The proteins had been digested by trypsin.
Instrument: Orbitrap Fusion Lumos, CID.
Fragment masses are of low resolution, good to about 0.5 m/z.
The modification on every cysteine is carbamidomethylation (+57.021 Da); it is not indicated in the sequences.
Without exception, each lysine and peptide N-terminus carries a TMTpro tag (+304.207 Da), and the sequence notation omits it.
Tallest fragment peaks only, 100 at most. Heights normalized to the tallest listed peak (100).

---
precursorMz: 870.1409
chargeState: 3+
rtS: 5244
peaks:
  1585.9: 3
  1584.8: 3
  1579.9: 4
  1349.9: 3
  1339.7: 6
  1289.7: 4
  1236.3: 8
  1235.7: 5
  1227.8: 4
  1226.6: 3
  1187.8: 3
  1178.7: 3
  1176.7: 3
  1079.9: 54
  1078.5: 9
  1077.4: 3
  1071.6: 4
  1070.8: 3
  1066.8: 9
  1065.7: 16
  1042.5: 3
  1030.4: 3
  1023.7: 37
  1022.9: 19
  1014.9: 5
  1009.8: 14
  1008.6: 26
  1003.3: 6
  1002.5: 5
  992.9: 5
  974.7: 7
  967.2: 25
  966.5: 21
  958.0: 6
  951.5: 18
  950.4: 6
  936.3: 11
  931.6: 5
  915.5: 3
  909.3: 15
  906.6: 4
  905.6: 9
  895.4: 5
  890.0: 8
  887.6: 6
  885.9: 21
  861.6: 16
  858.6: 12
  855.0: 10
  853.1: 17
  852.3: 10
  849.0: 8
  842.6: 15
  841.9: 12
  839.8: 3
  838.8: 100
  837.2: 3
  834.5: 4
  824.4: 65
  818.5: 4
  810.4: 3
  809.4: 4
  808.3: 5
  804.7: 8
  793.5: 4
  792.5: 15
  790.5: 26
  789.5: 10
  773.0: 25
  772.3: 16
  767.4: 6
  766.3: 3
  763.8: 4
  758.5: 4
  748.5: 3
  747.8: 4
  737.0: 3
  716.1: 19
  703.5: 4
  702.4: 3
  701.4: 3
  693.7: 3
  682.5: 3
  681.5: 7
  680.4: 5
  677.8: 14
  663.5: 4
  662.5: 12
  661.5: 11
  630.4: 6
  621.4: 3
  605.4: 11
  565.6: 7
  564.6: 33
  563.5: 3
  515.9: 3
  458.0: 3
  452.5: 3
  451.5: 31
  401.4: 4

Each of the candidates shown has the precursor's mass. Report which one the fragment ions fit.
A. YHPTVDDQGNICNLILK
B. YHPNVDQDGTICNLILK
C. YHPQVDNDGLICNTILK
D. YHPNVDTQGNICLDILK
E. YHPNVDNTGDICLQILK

D
How many b and y ions match? 16 for A, 20 for B, 13 for C, 25 for D and 18 for E.

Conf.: 99%
Peaks accounted for: y_12-H2O²⁺ 838.8, b_16²⁺ 1079.9, y_2 564.6, y_1 451.5, b_14²⁺ 966.5, b_10²⁺ 716.1, y_6 1065.7, b_13²⁺ 909.3, y_4 792.5, y_3 677.8, b_2 605.4, y_6 M+1 1066.8, y_5 905.6, y_2 M+1 565.6, b_8²⁺ 630.4, y_4 M+1 793.5, y_5 M+1 906.6, y_1 M+1 452.5, y_9 1349.9, b_3 702.4, b_5 915.5